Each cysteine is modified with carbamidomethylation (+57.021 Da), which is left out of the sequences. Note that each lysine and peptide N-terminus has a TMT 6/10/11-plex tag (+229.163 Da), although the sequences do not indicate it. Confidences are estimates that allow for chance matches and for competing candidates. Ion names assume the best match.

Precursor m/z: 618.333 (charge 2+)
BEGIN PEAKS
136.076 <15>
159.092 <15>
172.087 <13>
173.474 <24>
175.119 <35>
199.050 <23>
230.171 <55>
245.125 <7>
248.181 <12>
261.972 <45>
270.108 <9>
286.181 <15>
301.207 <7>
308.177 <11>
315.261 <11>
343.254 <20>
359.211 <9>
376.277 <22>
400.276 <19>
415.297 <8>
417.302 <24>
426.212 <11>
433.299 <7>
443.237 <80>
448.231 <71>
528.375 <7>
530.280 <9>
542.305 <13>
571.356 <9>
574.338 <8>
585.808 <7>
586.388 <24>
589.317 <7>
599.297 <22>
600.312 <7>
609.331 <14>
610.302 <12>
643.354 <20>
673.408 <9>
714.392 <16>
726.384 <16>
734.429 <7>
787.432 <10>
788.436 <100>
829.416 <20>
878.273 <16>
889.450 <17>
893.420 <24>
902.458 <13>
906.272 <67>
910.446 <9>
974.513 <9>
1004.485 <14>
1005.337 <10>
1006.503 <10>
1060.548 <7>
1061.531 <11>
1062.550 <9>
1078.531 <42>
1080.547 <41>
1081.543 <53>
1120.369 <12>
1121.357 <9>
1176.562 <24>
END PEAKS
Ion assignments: {"175.119": "y1+ +R", "448.231": "y3+ +WS", "893.420": "y8+", "343.254": "b1+ +L", "400.276": "b2+ +G", "574.338": "b4+ +SS", "673.408": "b5+ +V", "788.436": "b6+ +D", "974.513": "b7+ +W", "245.125": "y2-NH3+", "315.261": "a1+", "609.331": "p-H2O++", "159.092": "W immonium", "230.171": "cleaved tag"}
Best hit: LGSSVDWSR - 0.99
Modifications: only the fixed ones
Theoretical neutral mass: 1234.6509 Da
Backbone bonds with an ion: 7 of 8
Species: Chlamydomonas reinhardtii
Order not shown by the fragments: none

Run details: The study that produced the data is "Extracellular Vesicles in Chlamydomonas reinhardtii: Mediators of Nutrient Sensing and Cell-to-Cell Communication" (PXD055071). Species: Chlamydomonas reinhardtii. The study examines extracellular vesicles released by the green microalga Chlamydomonas reinhardtii at different growth stages and under nitrogen depletion. EV proteomes were compared across logarithmic growth, nitrogen depletion and plateau (stationary) stage cultures, each in triplicate. Recorded for this sample: material: extracellular vesicles from culture medium. The sample was digested using trypsin. MS instrument: Orbitrap Fusion | fragmentation: HCD.